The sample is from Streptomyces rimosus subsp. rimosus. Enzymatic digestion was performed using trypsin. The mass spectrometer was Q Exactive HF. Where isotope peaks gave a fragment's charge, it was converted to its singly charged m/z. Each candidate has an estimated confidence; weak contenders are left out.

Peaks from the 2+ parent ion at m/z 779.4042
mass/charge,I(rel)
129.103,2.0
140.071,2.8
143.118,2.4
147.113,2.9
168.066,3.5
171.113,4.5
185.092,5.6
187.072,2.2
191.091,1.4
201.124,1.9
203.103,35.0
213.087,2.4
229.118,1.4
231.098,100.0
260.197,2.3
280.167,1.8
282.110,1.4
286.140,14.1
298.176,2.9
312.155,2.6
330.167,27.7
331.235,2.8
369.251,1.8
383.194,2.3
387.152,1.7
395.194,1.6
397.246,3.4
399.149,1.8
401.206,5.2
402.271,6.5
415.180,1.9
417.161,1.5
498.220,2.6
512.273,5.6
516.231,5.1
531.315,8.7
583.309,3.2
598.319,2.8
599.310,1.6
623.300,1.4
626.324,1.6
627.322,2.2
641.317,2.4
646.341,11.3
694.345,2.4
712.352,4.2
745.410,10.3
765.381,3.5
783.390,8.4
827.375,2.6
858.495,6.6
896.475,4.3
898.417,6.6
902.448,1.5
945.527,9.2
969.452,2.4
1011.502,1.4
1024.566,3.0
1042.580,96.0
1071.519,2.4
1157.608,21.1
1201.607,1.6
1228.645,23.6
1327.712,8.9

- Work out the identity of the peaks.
  * 147.113 = y1 +K
* 260.197 = y2 +L
* 331.235 = y3 +A
* 402.271 = y4 +A
* 531.315 = y5 +E
* 646.341 = y6 +D
* 745.410 = y7 +V
* 858.495 = y8 +L
* 945.527 = y9 +S
* 1042.580 = y10 +P
* 1157.608 = y11 +D
* 1228.645 = y12 +A
* 1327.712 = y13 +V
* 231.098 = b2 +TE
* 330.167 = b3 +V
* 401.206 = b4 +A
* 516.231 = b5 +D
* 129.103 = y1-H2O
* 1024.566 = y10-H2O
* 213.087 = b2-H2O
* 312.155 = b3-H2O
* 383.194 = b4-H2O
* 498.220 = b5-H2O
* 203.103 = a2
* 143.118 = internal VA-CO
* 171.113 = internal VA
* 185.092 = internal PS
* 187.072 = internal AD
* 201.124 = internal SL
* 229.118 = internal EV
* 280.167 = internal PSL-H2O
* 286.140 = internal VAD
* 298.176 = internal PSL
* 387.152 = internal DEAA
* 397.246 = internal PSLV
* 415.180 = internal EVAD
* 512.273 = internal PSLVD
* 641.317 = internal PSLVDE

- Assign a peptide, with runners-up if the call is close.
  TEVADPSLVDEAALK
Posterior probability: 0.99

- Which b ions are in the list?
  b2, b3, b4 and b5.

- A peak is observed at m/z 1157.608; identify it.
  For m/z 1157.608, the assignment is y11: the last 11 residues (DPSLVDEAALK), charge 1+.

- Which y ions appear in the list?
  y1, y2, y3, y4, y5, y6, y7, y8, y9, y10, y11, y12 and y13.